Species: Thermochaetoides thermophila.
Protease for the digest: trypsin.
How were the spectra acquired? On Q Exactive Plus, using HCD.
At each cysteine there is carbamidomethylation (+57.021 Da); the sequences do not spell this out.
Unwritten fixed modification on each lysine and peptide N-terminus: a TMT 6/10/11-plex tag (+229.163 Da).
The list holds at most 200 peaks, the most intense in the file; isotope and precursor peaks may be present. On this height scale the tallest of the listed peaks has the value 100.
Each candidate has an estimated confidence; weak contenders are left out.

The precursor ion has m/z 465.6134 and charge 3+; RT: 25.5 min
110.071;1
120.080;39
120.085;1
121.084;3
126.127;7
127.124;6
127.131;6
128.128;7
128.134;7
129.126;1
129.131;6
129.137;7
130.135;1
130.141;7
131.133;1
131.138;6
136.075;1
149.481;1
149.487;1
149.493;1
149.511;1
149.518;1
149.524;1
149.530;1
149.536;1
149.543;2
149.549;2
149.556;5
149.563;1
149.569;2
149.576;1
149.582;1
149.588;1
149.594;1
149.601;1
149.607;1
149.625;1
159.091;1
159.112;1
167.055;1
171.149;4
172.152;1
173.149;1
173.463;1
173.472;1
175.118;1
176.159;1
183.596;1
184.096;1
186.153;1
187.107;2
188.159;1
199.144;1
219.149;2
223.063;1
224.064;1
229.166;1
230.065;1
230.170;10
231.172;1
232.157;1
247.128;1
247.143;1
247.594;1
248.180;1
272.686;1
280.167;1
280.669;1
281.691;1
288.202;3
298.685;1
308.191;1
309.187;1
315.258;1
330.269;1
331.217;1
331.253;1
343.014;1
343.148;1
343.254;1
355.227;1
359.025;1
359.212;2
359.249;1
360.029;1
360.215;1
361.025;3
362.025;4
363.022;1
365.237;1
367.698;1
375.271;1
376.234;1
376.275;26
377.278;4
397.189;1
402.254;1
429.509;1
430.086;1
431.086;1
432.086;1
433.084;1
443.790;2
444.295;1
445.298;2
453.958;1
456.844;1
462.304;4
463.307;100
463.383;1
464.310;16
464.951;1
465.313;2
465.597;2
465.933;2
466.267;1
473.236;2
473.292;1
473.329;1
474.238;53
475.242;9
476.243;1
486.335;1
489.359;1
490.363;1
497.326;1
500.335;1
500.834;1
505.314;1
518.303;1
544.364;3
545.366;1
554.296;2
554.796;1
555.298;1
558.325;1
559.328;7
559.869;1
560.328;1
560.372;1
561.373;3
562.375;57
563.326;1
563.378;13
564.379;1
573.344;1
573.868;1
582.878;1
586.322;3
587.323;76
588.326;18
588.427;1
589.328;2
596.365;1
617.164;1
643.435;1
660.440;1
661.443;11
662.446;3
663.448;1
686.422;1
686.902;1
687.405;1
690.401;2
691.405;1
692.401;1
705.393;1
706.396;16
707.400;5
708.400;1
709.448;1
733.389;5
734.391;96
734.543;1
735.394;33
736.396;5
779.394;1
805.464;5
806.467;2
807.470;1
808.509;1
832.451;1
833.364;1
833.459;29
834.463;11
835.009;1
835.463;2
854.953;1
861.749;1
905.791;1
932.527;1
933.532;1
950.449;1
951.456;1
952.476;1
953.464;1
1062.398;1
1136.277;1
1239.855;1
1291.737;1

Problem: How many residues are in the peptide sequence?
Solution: Number of residues: 8.

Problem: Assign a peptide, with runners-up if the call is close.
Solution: EDIFVVSK
Estimated probability: 0.99

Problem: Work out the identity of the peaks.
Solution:
- y2, 463.307
- b4, 734.391
- b3, 587.323
- y3, 562.375
- b2, 474.238
- immonium F, 120.080
- b4 M+1, 735.394
- b5, 833.459
- y1, 376.275
- b3 M+1, 588.326
- y2 M+1, 464.310
- a4, 706.396
- y3 M+1, 563.378
- y4, 661.443
- b5 M+1, 834.463
- cleaved tag, 230.170
- b2 M+1, 475.242
- a3, 559.328
- reporter ion, 128.128
- reporter ion, 126.127
- reporter ion, 129.137
- reporter ion, 128.134
- reporter ion, 130.141
- reporter ion, 131.138
- reporter ion, 127.131
- reporter ion, 127.124
- reporter ion, 129.131
- a5, 805.464
- a4 M+1, 707.400
- b4 M+2, 736.396
- internal-VV-CO, 171.149
- y1 M+1, 377.278
- y4 M+1, 662.446
- immonium F M+1, 121.084
- y3-H2O, 544.364
- b3 M+2, 589.328
- b1, 359.212
- y2 M+2, 465.313
- a5 M+1, 806.467
- b5 M+2, 835.463
- y2-H2O, 445.298
- internal-FV-CO, 219.149
- internal-VS, 187.107
- y3 M+2, 564.379
- internal-VS-CO, 159.112
- internal-VV, 199.144
- a3 M+1, 560.328
- b2 M+2, 476.243
- y4-H2O, 643.435
- y2++, 232.157
- a1, 331.217
- cleaved tag M+1, 231.172
- y5, 808.509
- y3++, 281.691
- a4 M+2, 708.400
- b6, 932.527
- internal-FV, 247.143
- reporter ion, 130.135
- y1-NH3, 359.249
- y4 M+2, 663.448
- b6 M+1, 933.532
- internal-VV-CO M+1, 172.152
- y3-H2O M+1, 545.366
- a5 M+2, 807.470
- b1 M+1, 360.215
- reporter ion, 129.126
- reporter ion, 131.133
- y3-H2O++, 272.686

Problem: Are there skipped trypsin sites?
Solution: No.

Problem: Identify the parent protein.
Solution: Reductase-like protein (CTHT_0011490, G0S0W6, Chaetomium thermophilum), residues 72 to 79.

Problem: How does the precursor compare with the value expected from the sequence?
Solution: The calculated m/z comes out at 465.6147, for an error of -2.8 ppm.